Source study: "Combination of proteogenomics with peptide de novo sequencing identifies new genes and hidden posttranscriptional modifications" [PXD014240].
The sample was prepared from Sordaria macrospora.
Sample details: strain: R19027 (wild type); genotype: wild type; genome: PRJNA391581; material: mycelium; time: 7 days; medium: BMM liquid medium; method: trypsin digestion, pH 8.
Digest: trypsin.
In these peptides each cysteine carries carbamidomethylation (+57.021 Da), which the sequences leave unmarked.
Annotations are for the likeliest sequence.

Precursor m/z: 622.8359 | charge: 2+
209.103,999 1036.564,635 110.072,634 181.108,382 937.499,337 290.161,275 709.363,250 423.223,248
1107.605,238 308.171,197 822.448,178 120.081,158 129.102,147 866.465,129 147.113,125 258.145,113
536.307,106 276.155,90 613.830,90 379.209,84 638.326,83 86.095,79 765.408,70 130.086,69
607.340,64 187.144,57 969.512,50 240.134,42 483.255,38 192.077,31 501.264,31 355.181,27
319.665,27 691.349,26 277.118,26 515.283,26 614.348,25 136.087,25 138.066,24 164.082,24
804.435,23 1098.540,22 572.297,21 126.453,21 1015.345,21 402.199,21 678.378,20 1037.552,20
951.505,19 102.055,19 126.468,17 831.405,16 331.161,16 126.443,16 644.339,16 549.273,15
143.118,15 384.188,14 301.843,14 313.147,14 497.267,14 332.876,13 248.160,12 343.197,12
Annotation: 147.113 (y1 +K), 276.155 (y2 +E), 423.223 (y3 +F), 536.307 (y4 +L), 607.340 (y5 +A), 678.378 (y6 +A), 765.408 (y7 +S), 866.465 (y8 +T), 937.499 (y9 +A), 1036.564 (y10 +V), 1107.605 (y11 +A), 209.103 (b2 +HA), 308.171 (b3 +V), 379.209 (b4 +A), 638.326 (b7 +TSA), 319.665 (b7++), 709.363 (b8 +A), 355.181 (b8++), 822.448 (b9 +L), 969.512 (b10 +F), 1098.540 (b11 +E), 129.102 (y1-H2O), 130.086 (y1-NH3), 258.145 (y2-H2O), 290.161 (b3-H2O), 549.273 (b6-H2O), 691.349 (b8-H2O), 804.435 (b9-H2O), 951.505 (b10-H2O), 181.108 (a2), 613.830 (parent-H2O++), 277.118 (int. FE), 331.161 (int. ATSA), 343.197 (int. AVAT), 86.095 (Imm-L/I), 102.055 (Imm-E), 110.072 (Imm-H), 120.081 (Imm-F)
Peptide: HAVATSAALFEK (0.99)
Chemical formula: C56H89N15O17; Precursor mass error: +0.9 ppm; Bonds covered: 11 of 11; Protein: aspartyl aminopeptidase (SMACR_08078, A0A8S8ZSI8); Residues: 72-83; Neutral mass: 1243.657 Da; Order not fixed by the main ion series: none